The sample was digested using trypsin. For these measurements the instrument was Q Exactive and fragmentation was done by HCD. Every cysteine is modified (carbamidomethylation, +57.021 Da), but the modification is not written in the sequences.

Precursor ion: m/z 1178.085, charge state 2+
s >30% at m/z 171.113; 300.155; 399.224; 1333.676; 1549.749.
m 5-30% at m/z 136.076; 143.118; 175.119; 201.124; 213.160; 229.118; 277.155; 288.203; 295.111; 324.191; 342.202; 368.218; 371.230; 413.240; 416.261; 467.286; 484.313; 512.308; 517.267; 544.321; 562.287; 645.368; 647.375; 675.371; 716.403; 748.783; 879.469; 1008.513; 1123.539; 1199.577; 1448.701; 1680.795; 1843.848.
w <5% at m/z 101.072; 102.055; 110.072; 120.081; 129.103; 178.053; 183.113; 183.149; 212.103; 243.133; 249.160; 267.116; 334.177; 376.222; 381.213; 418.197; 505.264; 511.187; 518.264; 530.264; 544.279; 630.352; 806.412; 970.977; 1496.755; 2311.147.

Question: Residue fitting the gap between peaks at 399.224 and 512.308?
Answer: The step is 113.084; leucine or isoleucine (L/I) has residue mass 113.084 and matches it.

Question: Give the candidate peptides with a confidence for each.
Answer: GLEVLYMTDPIDEYATQQLR
Estimated confidence: 99%
Other possibilities: -

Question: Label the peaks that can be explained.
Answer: 101.072 = Q immonium, 102.055 = E immonium, 136.076 = Y immonium, 143.118 = a2, 171.113 = b2, 175.119 = y1, 201.124 = int(EV-CO), 213.160 = int(VL), 229.118 = int(EV), 243.133 = int(LE), 249.160 = int(LY-CO), 267.116 = int(YM-CO), 277.155 = int(LY), 288.203 = y2, 295.111 = int(YM), 300.155 = b3, 324.191 = int(LEV-H2O), 342.202 = int(LEV), 371.230 = a4, 376.222 = int(VLY), 381.213 = b4-H2O, 399.224 = b4, 416.261 = y3, 484.313 = a5, 505.264 = int(EVLY), 511.187 = int(YMTD), 512.308 = b5, 544.321 = y4, 645.368 = y5, 647.375 = a6, 675.371 = b6, 716.403 = y6, 806.412 = b7, 879.469 = y7, 1008.513 = y8, 1123.539 = y9, 1333.676 = y11, 1448.701 = y12, 1549.749 = y13, 1680.795 = y14, 1843.848 = y15

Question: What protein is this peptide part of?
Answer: HATPase_c domain-containing protein (A0A1I8HGW6), residues 281 to 300; the same sequence is also encoded elsewhere (other genes: 3).